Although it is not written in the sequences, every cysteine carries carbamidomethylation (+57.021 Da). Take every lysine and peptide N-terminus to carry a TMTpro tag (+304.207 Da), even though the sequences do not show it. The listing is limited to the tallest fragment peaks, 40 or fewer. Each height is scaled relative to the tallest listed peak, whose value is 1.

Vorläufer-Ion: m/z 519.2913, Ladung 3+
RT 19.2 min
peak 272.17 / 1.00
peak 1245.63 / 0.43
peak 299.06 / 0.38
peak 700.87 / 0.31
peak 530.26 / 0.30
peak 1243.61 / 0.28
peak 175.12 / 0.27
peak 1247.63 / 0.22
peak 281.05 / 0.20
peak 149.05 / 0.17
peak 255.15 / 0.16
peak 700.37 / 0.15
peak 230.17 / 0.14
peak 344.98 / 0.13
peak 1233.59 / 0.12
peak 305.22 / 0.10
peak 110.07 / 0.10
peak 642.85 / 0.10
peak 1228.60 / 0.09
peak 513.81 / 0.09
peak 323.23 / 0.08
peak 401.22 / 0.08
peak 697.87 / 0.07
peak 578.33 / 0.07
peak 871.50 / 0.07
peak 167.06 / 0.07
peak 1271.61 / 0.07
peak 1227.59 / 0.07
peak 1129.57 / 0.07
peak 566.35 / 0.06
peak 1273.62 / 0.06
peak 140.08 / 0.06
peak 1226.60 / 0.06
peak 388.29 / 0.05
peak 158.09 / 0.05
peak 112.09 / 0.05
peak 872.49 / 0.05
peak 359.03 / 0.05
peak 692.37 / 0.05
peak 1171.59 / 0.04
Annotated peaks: 175.12: y1 +R, 272.17: y2 +P, 401.22: y3 +E, 530.26: y4 +E, 513.81: b4^2+, 578.33: b5^2+ +E, 642.85: b6^2+ +E, 158.09: y1-NH3, 255.15: y2-NH3, 112.09: immonium R-NH3, 305.22: tag ion
Suggested sequence: SSKDEEPR
Match confidence: confident, 99%
Other candidates: none close
PTMs: only the fixed ones
Theoretical neutral mass: 1554.8499 Da
Mass error: +1.4 ppm
Matched intensity: 38%
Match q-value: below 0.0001
Protein match: Formin-binding protein 1-like (Fnbp1l, Q8K012)
Location: 58-65
Species: Mus musculus
Measured neutral mass: 1554.852 Da
Order not shown by the fragments: S1-D4

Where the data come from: The sample was sourced from Mus musculus. Sample details: material: medial prefrontal cortex. The peptides result from digestion with trypsin. Which instrument? Orbitrap Fusion Lumos.